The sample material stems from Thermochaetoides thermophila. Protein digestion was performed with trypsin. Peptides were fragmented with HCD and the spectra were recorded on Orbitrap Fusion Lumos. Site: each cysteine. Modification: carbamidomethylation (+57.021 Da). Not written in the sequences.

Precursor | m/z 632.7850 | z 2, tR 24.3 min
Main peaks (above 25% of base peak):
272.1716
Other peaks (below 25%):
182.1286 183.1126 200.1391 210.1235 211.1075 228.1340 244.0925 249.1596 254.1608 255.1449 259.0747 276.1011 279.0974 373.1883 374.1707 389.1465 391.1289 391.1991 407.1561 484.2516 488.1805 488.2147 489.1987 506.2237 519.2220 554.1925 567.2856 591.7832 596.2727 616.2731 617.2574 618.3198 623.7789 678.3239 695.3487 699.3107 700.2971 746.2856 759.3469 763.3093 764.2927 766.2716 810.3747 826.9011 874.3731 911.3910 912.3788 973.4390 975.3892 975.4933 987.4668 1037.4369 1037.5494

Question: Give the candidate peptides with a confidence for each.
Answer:
* QVYDQM(+15.99)PDPR (confident, 99%)

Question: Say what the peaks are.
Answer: y2 (272.1716) | y4 (484.2516) | y6 (759.3469) | y7 (874.3731) | y8 (1037.4369) | y8++ (519.2220) | b2 (228.1340) | b3 (391.1991) | b4 (506.2237) | y2-H2O (254.1608) | y2-NH3 (255.1449) | y5-CH4SO (567.2856) | y6-CH4SO (695.3487) | y7-CH4SO (810.3747) | y8-CH4SO (973.4390) | b2-H2O (210.1235) | b2-NH3 (211.1075) | b3-H2O (373.1883) | b3-NH3 (374.1707) | b4-H2O (488.2147) | b4-NH3 (489.1987) | b5-H2O (616.2731) | b5-NH3 (617.2574) | b6-H2O (763.3093) | b6-NH3 (764.2927) | b8-H2O (975.3892) | a2 (200.1391) | prec-H2O++ (623.7789) | internal DQ (244.0925) | internal QM(+15.99) (276.1011) | internal YD (279.0974) | internal DQM(+15.99) (391.1289) | internal YDQ (407.1561) | internal DQM(+15.99)P (488.1805) | internal YDQM(+15.99) (554.1925)

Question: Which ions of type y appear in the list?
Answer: y2, y4, y6, y7 and y8.

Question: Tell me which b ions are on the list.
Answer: b2, b3 and b4.